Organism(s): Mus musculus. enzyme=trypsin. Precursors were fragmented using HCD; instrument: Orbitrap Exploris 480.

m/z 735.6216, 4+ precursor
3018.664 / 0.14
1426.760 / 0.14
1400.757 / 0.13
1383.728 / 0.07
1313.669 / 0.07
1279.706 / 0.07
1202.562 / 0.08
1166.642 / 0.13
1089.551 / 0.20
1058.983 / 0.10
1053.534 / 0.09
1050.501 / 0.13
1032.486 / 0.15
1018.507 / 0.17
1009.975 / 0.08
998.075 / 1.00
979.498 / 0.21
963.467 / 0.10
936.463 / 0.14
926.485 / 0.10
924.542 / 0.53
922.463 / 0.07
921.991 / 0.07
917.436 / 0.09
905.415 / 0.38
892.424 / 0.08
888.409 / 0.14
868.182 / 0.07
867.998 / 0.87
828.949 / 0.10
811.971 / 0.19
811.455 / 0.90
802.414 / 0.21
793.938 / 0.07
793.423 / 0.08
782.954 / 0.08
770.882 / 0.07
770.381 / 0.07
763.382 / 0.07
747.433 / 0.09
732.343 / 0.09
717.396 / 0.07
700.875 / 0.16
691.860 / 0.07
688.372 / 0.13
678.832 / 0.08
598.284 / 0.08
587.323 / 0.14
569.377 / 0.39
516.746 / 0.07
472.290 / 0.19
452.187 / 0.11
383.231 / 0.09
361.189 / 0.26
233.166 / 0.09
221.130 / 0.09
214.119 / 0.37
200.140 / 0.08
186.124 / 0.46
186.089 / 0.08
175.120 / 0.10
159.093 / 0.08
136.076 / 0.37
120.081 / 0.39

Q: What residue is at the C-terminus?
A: Arginine, written R.

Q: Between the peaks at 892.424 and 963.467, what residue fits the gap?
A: Taking the difference yields 71.043, in agreement with alanine (A), residue mass 71.037.

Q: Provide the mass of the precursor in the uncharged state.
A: The value is 2938.457 Da, the product of (m/z − 1.00728) and 4.

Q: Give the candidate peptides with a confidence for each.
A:
1. ADHQPLTEASYVNLPTIALCNTDSPLR (99%)

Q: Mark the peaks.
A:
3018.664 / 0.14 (?)
1426.760 / 0.14 (?)
1400.757 / 0.13 (y13)
1383.728 / 0.07 (y13-NH3)
1313.669 / 0.07 (?)
1279.706 / 0.07 (?)
1202.562 / 0.08 (?)
1166.642 / 0.13 (?)
1089.551 / 0.20 (y10)
1058.983 / 0.10 (?)
1053.534 / 0.09 (?)
1050.501 / 0.13 (b10)
1032.486 / 0.15 (b10-H2O)
1018.507 / 0.17 (y9)
1009.975 / 0.08 (?)
998.075 / 1.00 (?)
979.498 / 0.21 (?)
963.467 / 0.10 (b9)
936.463 / 0.14 (?)
926.485 / 0.10 (?)
924.542 / 0.53 (?)
922.463 / 0.07 (?)
921.991 / 0.07 (?)
917.436 / 0.09 (?)
905.415 / 0.38 (y8)
892.424 / 0.08 (b8)
888.409 / 0.14 (y8-NH3)
868.182 / 0.07 (?)
867.998 / 0.87 (?)
828.949 / 0.10 (?)
811.971 / 0.19 (?)
811.455 / 0.90 (?)
802.414 / 0.21 (y7)
793.938 / 0.07 (?)
793.423 / 0.08 (?)
782.954 / 0.08 (?)
770.882 / 0.07 (b14++ isotope)
770.381 / 0.07 (b14++)
763.382 / 0.07 (b7)
747.433 / 0.09 (?)
732.343 / 0.09 (?)
717.396 / 0.07 (?)
700.875 / 0.16 (y13++)
691.860 / 0.07 (y13-H2O++)
688.372 / 0.13 (y6)
678.832 / 0.08 (?)
598.284 / 0.08 (b11-H2O++)
587.323 / 0.14 (y5)
569.377 / 0.39 (?)
516.746 / 0.07 (b10-H2O++)
472.290 / 0.19 (y4)
452.187 / 0.11 (b4)
383.231 / 0.09 (int(PTIA))
361.189 / 0.26 (?)
233.166 / 0.09 (?)
221.130 / 0.09 (?)
214.119 / 0.37 (?)
200.140 / 0.08 (?)
186.124 / 0.46 (?)
186.089 / 0.08 (?)
175.120 / 0.10 (y1)
159.093 / 0.08 (?)
136.076 / 0.37 (Imm-Y)
120.081 / 0.39 (?)

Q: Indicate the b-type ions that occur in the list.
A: b4, b7, b8, b9, b10 and b14.

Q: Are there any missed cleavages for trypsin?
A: Count: 0.

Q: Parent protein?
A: Small ribosomal subunit protein uS2 (Rpsa, P14206), residues 129 to 155.

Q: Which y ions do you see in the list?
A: y1, y4, y5, y6, y7, y8, y9, y10 and y13.